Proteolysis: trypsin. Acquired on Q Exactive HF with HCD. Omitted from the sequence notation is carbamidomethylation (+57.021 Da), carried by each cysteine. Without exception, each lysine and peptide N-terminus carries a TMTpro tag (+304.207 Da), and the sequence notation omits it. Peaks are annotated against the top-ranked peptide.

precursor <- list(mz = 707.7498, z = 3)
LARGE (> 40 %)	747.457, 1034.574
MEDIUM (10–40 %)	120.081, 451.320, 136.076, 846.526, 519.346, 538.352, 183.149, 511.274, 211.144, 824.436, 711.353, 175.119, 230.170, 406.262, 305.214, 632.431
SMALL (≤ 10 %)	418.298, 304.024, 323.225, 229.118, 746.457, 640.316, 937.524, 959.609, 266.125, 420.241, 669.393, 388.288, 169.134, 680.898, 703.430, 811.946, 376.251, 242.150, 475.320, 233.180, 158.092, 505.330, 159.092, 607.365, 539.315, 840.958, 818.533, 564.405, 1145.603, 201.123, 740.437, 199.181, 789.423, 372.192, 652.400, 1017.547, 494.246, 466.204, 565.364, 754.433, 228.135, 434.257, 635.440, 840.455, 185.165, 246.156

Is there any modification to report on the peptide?
No reportable modification.

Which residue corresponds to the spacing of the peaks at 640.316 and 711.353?
The gap is 71.037, which matches alanine (A), residue mass 71.037.

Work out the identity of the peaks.
158.092: y1-NH3+, 175.119: y1+, 183.149: PL-CO internal, 201.123: ID-CO internal, 211.144: PL internal, 229.118: ID internal, 242.150: LQ internal, 246.156: y2+, 266.125: HQ internal, 305.214: tag ion, 406.262: b1+, 466.204: AEHQ internal, 494.246: y4-NH3+, 511.274: y4+, 519.346: b2+, 632.431: b3+, 640.316: y5+, 711.353: y6+, 747.457: b4+, 818.533: a5+, 824.436: y7+, 846.526: b5+, 937.524: y8+, 959.609: b6+, 1017.547: y9-NH3+, 1034.574: y9+, 1145.603: y10-NH3+

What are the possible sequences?
TLIDVLQPLIAEHQAR
How sure: confident

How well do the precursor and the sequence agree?
The calculated m/z comes out at 707.7499, for an error of -0.1 ppm.

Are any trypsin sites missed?
No.

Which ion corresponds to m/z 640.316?
m/z 640.316 is labelled y5+, which refers to the last 5 residues (EHQAR), charge 1+.

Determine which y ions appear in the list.
y1, y2, y4, y5, y6, y7, y8 and y9.